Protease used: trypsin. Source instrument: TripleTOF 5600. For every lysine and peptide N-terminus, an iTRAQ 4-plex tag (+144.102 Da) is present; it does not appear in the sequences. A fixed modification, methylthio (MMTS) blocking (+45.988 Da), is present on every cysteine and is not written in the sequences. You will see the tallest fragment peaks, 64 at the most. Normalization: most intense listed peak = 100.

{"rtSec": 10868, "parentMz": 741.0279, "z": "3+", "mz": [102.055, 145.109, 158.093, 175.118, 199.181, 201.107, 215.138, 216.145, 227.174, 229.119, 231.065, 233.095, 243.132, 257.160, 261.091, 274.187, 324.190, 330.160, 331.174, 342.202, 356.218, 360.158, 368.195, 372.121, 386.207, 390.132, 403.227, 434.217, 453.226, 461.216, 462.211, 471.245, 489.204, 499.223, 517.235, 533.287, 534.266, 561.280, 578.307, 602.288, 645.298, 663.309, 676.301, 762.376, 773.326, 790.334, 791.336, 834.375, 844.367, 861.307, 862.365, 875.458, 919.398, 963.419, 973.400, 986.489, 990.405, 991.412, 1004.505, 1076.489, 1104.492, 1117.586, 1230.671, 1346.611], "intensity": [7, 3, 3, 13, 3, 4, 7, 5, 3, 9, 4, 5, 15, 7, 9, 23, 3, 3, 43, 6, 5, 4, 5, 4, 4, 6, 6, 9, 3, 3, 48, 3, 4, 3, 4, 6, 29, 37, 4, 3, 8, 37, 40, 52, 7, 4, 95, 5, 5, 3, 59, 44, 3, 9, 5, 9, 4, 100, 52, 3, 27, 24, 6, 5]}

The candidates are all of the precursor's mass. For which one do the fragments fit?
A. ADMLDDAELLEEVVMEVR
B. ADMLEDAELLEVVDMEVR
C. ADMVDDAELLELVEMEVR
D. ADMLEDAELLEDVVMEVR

Chosen: C (ADMVDDAELLELVEMEVR). Matched ions (b and y): 7 for A, 7 for B, 20 for C and 7 for D.

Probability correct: 99%
Fragment matches:
b8: 991.412
b6: 791.336
b7: 862.365
y6: 762.376
y8: 1004.505
b3: 462.211
y7: 875.458
b2: 331.174
b5: 676.301
y5: 663.309
b4: 561.280
y4: 534.266
b9: 1104.492
y9: 1117.586
y2: 274.187
int EL: 243.132
y1: 175.118
a8: 963.419
a3: 434.217
y8-H2O: 986.489
int EM: 261.091
int VE: 229.119
y5-H2O: 645.298
y2-NH3: 257.160
int EL-CO: 215.138
E immonium: 102.055
b6-H2O: 773.326
a4: 533.287
y10: 1230.671
y3: 403.227
int ELV: 342.202
int EME: 390.132
int ELL: 356.218
b1: 216.145
a7: 834.375
b8-H2O: 973.400
int EM-CO: 233.095
b7-H2O: 844.367
b11: 1346.611
y4-NH3: 517.235
int EME-H2O: 372.121
int VEM: 360.158
y3-NH3: 386.207
y1-NH3: 158.093
int ELV-H2O: 324.190
int LL-CO: 199.181
intact tag: 145.109
int ELVE: 471.245
int LL: 227.174